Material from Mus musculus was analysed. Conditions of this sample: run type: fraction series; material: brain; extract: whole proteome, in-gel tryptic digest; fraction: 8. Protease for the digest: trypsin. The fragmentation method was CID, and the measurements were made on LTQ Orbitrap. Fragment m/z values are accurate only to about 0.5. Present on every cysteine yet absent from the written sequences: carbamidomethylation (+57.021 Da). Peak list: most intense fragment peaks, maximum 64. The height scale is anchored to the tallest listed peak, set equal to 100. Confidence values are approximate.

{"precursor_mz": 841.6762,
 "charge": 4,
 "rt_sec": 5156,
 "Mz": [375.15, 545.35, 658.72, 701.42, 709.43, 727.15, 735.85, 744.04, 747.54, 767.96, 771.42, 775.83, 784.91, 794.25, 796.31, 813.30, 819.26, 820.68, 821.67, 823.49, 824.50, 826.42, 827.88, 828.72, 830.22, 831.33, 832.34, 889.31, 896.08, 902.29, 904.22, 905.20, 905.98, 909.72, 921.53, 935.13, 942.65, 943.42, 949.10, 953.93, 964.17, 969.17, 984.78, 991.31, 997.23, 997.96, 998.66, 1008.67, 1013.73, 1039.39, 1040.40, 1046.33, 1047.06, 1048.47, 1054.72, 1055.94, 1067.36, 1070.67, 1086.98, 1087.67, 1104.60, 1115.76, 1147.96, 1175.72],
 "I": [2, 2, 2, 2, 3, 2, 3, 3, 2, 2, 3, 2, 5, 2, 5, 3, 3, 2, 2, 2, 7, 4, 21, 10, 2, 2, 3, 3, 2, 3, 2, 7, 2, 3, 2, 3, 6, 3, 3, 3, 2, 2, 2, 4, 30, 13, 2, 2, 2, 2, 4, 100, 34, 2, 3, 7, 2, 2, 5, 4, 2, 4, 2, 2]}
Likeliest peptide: NLFYLPHGLSIDTDGNYWVTDVALHQVFK via the M+1 peak
How sure: weak
Alternatives: NLFYLPHGLSIDTDGN(+0.98)YWVTDVALHQVFK (very weak)
What each peak is, assuming the first:
771.42 → y6
997.23 → y17(2+)
1046.33 → y27(3+)
824.50 → y7-18